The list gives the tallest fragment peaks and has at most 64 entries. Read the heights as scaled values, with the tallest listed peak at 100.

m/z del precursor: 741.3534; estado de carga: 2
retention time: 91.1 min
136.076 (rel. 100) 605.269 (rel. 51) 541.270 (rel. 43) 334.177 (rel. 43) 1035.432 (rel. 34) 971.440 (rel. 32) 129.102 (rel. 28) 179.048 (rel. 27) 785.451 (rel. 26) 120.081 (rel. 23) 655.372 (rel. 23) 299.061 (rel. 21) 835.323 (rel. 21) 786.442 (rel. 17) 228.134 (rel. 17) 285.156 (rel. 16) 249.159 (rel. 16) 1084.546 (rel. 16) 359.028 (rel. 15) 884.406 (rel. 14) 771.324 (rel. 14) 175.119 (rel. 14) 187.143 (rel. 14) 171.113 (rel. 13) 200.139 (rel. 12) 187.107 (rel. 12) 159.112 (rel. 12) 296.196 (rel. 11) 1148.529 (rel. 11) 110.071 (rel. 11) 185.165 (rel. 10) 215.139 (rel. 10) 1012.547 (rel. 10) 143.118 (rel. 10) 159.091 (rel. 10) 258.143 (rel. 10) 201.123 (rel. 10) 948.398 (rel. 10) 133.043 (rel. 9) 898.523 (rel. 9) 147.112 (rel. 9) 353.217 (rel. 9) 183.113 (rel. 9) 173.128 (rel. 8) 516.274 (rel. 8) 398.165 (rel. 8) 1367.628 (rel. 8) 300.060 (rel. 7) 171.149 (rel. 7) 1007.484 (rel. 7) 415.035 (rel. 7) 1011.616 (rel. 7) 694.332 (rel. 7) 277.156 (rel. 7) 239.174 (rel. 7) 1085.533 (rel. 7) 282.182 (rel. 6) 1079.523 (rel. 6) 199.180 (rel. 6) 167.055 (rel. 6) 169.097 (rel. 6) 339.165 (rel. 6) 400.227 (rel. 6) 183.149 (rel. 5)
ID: GLYLSIDDPEGM[Oxidation]R [0.99]
PTMs: oxidation on M12
Chemical formula: C63H100N16O23S
Monoisotopic mass: 1480.6868 Da
Mass error: +3.7 ppm
Backbone bonds with an ion: 7 of 12
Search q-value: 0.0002
Taxon: Bacillus atrophaeus
Fragment assignments: 175.119: y(1); 605.269: y(5); 835.323: y(7); 948.398: y(8); 1035.432: y(9); 1148.529: y(10); 171.113: b(2); 334.177: b(3); 541.270: y(5)-CH4SO; 771.324: y(7)-CH4SO; 884.406: y(8)-CH4SO; 971.440: y(9)-CH4SO; 516.274: b(5)-H2O; 1085.533: b(10)-H2O; 143.118: a(2); 136.076: Imm-Y

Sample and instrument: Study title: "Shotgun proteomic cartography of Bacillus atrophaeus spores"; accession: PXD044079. This sample is of Bacillus atrophaeus ATCC 9372 origin. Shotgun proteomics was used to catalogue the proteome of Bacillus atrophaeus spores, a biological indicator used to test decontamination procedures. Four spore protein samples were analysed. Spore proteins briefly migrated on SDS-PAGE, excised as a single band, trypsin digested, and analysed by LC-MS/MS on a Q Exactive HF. Recorded for this sample: strain: ATCC 9372; material: spores; extract: SDS-PAGE single band, trypsin digest. Digestion was done with trypsin. The spectra were recorded on Q Exactive HF.